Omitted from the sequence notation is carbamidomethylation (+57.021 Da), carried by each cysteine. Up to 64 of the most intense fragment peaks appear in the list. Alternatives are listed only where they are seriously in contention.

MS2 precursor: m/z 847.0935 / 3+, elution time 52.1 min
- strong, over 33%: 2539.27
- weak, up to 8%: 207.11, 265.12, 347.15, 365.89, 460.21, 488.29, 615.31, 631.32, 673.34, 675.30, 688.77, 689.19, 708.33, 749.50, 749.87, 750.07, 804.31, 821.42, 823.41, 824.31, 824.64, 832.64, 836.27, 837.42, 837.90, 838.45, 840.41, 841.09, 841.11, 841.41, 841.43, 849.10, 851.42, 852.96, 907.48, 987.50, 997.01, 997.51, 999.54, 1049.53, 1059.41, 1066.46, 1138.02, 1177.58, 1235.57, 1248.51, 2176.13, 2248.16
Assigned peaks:
708.33,y(6)+
821.42,y(7)+
1049.53,y(9)+
1177.58,y(10)+
2176.13,y(19)+
631.32,b(11)++
823.41,y(14)-H2O++
673.34,b(12)-NH3++
851.42,b(15)-NH3++
907.48,b(16)-H2O++
265.12,a(2)+
841.09,parent-H2O+++
841.41,parent-NH3+++
2539.27,parent+
First choice: EYAALEAKQKETQDLLNSCTVK
Estimated confidence: 90%
Modifications: only the fixed ones; Chemical formula: C108H179N29O39S; Precursor mass error: -1.9 ppm; Intensity explained: 66%; Bond coverage: 6 of 21

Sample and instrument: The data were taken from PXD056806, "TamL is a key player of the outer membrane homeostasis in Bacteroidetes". Taxonomy: Flavobacterium johnsoniae. Sample details: medium: CYE medium. Cleavage enzyme: trypsin. Tandem mass spectra were obtained on timsTOF Pro.